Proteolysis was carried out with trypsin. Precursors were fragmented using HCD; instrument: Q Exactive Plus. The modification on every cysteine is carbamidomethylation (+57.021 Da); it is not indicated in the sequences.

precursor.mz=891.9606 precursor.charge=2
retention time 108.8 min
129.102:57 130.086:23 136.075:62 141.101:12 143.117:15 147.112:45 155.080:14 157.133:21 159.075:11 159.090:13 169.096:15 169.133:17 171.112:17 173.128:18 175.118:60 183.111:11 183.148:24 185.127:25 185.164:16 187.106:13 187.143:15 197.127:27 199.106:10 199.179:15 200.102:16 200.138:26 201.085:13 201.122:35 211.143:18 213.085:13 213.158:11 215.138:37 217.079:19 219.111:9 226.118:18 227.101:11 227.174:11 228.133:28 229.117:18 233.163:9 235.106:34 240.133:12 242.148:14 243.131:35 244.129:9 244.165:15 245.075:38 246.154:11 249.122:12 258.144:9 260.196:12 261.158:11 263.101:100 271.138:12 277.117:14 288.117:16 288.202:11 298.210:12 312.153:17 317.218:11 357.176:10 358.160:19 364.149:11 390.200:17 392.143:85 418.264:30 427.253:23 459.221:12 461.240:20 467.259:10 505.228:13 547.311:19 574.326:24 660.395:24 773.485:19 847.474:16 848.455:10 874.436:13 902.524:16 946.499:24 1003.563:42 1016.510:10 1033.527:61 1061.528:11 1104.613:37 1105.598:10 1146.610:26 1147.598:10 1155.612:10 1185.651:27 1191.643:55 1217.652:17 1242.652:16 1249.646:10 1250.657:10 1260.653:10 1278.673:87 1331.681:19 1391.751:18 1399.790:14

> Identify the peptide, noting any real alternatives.
FDELSSTTELLETGIK
ID confidence: very likely

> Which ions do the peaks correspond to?
y1-H2O	129.102
y1-NH3	130.086
y1	147.112
a2	235.106
y2	260.196
b2	263.101
int ETG	288.117
y3	317.218
int DEL	358.160
a3	364.149
b3	392.143
y4	418.264
b4	505.228
y5	547.311
y6	660.395
y8	902.524
y9	1003.563
y10	1104.613
y11	1191.643
y12-H2O	1260.653
y12	1278.673
y13	1391.751